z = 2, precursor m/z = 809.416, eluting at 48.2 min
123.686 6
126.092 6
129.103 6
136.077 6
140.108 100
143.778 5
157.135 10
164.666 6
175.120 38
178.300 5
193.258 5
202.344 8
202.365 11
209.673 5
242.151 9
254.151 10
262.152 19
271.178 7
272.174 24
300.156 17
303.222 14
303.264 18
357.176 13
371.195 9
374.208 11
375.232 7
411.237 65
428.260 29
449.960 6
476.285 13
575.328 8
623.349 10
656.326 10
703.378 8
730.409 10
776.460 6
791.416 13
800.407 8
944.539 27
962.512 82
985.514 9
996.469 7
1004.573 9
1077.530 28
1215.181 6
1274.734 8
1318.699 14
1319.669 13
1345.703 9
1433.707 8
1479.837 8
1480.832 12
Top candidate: K(prop)DGK(prop)DPNQFTISR, 75% or (prop)-KDGK(prop)DPNQFTISR, 15%
Precursor neutral mass: 1616.817 Da
Labelled peaks for the leading candidate: 157.135 = a1, 175.120 = y1, 262.152 = y2, 300.156 = b2, 357.176 = b3, 375.232 = y3, 476.285 = y4, 623.349 = y5, 656.326 = b5, 800.407 = precursor-H2O^2, 962.512 = y8, 1077.530 = y9, 1318.699 = y11, 1433.707 = y12

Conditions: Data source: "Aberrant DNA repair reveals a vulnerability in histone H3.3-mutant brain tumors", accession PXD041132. The sample was sourced from Homo sapiens. Sample details: strain: U2OS; material: cells (histone gel bands from total extract). The protease used was trypsin. The measurements used Q Exactive HF as the mass spectrometer and HCD for fragmentation.